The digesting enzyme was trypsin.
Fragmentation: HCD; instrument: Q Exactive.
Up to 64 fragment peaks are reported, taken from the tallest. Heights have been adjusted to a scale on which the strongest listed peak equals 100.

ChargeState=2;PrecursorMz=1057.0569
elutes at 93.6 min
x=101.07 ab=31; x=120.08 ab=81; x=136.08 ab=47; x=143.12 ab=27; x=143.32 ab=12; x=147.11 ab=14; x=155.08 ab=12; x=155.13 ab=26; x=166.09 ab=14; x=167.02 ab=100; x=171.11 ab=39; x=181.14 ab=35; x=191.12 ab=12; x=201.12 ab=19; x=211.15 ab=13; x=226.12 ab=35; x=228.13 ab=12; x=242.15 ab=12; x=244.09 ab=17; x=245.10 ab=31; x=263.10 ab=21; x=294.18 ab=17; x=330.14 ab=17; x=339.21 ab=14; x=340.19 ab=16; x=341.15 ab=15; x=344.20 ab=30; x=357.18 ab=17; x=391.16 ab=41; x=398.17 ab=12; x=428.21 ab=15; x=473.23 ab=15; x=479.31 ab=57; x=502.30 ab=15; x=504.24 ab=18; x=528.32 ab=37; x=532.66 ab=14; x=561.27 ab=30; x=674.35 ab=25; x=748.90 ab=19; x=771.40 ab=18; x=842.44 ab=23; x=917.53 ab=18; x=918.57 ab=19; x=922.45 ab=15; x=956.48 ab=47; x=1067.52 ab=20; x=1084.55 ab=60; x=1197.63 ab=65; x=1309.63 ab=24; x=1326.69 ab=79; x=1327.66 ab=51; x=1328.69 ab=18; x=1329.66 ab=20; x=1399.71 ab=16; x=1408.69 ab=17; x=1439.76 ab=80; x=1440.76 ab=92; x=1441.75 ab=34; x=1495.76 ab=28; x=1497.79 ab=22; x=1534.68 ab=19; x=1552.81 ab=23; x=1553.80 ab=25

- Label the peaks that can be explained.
  181.14 [y1 +R[+6.0201]]; 344.20 [y2 +Y]; 528.32 [y4 +AI]; 771.40 [y6 +QD]; 842.44 [y7 +A]; 956.48 [y8 +N]; 1084.55 [y9 +Q]; 1197.63 [y10 +L]; 1326.69 [y11 +E]; 1439.76 [y12 +I]; 171.11 [b2 +AV]; 561.27 [b5 +FDQ]; 674.35 [b6 +I]; 1067.52 [y9-NH3]; 1309.63 [y11-NH3]; 143.12 [a2]; 244.09 [int(DQ)]; 263.10 [int(FD)]; 357.18 [int(DQI)]; 391.16 [int(FDQ)]; 428.21 [int(QDAI)]; 504.24 [int(FDQI)]; 101.07 [immonium Q]; 120.08 [immonium F]; 136.08 [immonium Y]; 1440.76 [y12 13C]

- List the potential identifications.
  AVFDQIIELQNAQDAIYR[+6.0201] (very strong, 99%)

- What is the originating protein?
  Gamma-tubulin complex component 3 (TUBGCP3, Q96CW5), residues 777 to 794.

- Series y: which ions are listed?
  y1, y2, y4, y6, y7, y8, y9, y10, y11 and y12.

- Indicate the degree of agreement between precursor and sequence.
  +2.2 ppm, based on a calculated m/z of 1057.0546.